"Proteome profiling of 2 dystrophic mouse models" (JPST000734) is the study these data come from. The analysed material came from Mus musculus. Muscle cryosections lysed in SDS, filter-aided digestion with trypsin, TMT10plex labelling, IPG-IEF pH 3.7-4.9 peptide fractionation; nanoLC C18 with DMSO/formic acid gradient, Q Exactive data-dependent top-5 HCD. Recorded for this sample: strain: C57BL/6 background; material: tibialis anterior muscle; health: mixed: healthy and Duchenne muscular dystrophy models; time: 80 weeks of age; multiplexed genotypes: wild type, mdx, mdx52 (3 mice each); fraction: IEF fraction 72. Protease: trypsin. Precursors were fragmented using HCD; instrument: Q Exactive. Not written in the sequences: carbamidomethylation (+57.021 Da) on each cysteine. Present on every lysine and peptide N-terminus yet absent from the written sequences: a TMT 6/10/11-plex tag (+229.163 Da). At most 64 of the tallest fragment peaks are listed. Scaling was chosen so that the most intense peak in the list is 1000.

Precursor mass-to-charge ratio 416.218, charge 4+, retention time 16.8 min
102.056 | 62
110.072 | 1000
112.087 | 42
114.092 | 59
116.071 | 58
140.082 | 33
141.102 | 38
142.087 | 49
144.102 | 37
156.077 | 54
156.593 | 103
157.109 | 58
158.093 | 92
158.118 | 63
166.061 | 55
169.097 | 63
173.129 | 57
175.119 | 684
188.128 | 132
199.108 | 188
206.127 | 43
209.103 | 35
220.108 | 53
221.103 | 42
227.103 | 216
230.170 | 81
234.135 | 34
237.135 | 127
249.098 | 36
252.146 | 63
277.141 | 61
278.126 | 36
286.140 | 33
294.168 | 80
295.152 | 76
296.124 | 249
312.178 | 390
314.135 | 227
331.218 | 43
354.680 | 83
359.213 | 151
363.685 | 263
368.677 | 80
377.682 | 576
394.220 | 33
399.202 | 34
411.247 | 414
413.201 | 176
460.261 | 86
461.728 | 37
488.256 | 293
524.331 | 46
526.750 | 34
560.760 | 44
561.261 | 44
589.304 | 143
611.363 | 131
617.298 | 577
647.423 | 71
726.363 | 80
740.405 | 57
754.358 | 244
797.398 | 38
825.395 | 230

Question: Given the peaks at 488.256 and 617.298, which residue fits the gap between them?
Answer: Spacing 129.042 -> glutamate (E), residue mass 129.043.

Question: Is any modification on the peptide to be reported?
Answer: No reportable modification.

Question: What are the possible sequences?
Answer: EEEHAPESIVHR
How sure: 99%
Other possibilities: none in contention

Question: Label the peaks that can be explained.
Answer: 175.119 is y1 | 312.178 is y2 | 156.593 is y2^2 | 411.247 is y3 | 206.127 is y3^2 | 524.331 is y4 | 611.363 is y5 | 740.405 is y6 | 359.213 is b1 | 488.256 is b2 | 617.298 is b3 | 754.358 is b4 | 377.682 is b4^2 | 825.395 is b5 | 413.201 is b5^2 | 461.728 is b6^2 | 157.109 is y1-H2O | 158.093 is y1-NH3 | 294.168 is y2-H2O | 295.152 is y2-NH3 | 394.220 is y3-NH3 | 368.677 is b4-H2O^2 | 560.760 is b8-H2O^2 | 331.218 is a1 | 460.261 is a2 | 589.304 is a3 | 726.363 is a4 | 797.398 is a5 | 141.102 is internal AP-CO | 169.097 is internal AP | 199.108 is internal PE-CO | 209.103 is internal HA | 227.103 is internal PE | 237.135 is internal VH | 296.124 is internal PES-H2O | 314.135 is internal PES | 102.056 is imm(E) | 110.072 is imm(H) | 112.087 is imm(R-NH3) | 230.170 is whole tag | 561.261 is b8-H2O^2 iso1